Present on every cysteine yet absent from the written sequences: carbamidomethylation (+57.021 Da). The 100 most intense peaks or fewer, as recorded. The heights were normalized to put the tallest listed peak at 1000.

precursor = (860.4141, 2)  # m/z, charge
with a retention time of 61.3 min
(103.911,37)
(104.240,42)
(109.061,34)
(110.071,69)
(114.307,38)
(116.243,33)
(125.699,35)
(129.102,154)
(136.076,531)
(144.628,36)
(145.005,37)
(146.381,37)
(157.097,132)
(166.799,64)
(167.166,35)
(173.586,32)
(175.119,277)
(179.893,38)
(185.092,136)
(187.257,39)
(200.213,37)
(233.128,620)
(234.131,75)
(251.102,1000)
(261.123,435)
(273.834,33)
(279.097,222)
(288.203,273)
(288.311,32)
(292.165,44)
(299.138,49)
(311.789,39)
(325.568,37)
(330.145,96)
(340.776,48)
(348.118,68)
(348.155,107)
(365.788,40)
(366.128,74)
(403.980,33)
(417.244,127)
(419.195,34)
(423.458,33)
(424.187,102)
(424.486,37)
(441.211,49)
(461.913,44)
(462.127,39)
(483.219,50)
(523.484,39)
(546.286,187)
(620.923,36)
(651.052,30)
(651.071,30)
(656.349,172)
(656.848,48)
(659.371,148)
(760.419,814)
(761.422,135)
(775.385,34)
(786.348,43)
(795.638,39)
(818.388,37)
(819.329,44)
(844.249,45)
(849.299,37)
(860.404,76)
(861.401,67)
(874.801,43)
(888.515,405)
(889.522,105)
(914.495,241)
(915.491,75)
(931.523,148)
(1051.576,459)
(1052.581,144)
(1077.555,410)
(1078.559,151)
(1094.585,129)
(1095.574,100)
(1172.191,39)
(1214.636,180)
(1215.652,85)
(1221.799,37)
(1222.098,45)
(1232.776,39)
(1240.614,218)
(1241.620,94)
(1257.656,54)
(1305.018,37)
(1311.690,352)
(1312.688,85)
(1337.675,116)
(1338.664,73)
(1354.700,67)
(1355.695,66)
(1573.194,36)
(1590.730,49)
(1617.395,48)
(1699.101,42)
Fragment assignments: y1 +R 175.119, y2 +L 288.203, y3 +E 417.244, y4 +E 546.286, y5 +I 659.371, y6 +T 760.419, y7 +K[Carbamyl] 931.523, y8 +Y 1094.585, y9 +Y 1257.656, y10 +P 1354.700, b2 +DY 279.097, b3 +S 366.128, y7-17 914.495, y8-17 1077.555, y9-17 1240.614, y10-17 1337.675, b3-18 348.118, a2 251.102, internal SP-28 157.097, internal SP 185.092, internal PY-28 233.128, internal PY 261.123, internal YSP-18 330.145, internal YSP 348.155, internal PYY 424.187, Y immonium 136.076, internal PY-28 isotope 234.131, y6 isotope 761.422, y7-17 isotope 915.491, y8-17 isotope 1078.559, y9-17 isotope 1241.620, y10 isotope 1355.695
Candidate peptides: {"DYSPYYK[Carbamyl]TIEELR": "fairly confident, 85%", "[Carbamyl]-DYSPYYKTIEELR": "doubtful, 15%"}
The fragments leave the site open.
PTMs: carbamylation on K7 | Monoisotopic mass: 1718.8152 Da | Error: -0.9 ppm | Taxon: Homo sapiens | Precursor neutral mass: 1718.814 Da | Stretches of unproven order: D1-Y2

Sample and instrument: Sample source (organism): Homo sapiens. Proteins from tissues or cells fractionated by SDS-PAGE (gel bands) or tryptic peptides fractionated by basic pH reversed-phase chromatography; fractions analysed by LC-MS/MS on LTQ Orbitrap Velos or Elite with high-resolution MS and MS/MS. Sample details: clinical group: histologically normal; time: adult; material: esophagus; extract: SDS-PAGE gel protein fractionation; method: gel fractionation, LTQ Orbitrap Velos; fraction: 03. Enzyme: trypsin. The fragments were produced by HCD.